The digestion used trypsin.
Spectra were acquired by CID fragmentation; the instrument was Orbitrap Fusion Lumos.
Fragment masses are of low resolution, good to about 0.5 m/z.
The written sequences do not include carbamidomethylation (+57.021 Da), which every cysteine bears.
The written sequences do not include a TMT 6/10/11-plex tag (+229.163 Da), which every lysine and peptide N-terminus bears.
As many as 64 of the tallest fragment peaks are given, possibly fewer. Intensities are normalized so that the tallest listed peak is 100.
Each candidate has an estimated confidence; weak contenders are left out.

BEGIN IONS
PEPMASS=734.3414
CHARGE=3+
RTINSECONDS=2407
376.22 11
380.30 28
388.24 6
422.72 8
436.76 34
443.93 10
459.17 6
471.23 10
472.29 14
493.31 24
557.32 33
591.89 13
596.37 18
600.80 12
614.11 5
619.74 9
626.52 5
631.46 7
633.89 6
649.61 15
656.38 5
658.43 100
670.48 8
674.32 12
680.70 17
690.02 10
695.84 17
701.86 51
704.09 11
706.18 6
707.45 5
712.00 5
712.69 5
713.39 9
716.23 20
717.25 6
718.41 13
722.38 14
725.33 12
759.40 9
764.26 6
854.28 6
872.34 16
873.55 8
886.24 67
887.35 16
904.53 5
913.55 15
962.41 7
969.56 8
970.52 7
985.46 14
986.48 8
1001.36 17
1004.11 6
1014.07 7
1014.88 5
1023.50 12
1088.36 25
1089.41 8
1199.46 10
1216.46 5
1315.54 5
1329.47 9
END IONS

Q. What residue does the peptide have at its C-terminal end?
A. Residue: histidine (H).

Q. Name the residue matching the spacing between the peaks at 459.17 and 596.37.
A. Subtraction gives 137.20, which matches the residue mass of histidine (H) (137.06).

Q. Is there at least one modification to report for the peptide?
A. No reportable modification.

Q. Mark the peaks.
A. {"y6": 674.32, "y8": 886.24, "y8^2": 443.93, "y9": 1001.36, "y10": 1088.36, "y11": 1216.46, "y12": 1329.47, "b2": 459.17, "b3": 596.37, "b4": 759.40, "b4^2": 380.30, "b5": 872.34, "b5^2": 436.76, "b6": 985.46, "b6^2": 493.31, "b7^2": 557.32, "b8^2": 600.80, "b9": 1315.54, "b9^2": 658.43, "b11^2": 764.26, "b16^2": 1023.50, "b5-H2O": 854.28, "b8-H2O^2": 591.89, "y8 13C": 887.35, "b6 13C": 986.48, "y10 13C": 1089.41}

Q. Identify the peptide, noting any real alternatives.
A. NDHYIIQSDPDGTCSLH (almost certain, 99%)

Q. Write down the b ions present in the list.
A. b2, b3, b4, b5, b6, b7, b8, b9, b11 and b16.

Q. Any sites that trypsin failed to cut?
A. It has none.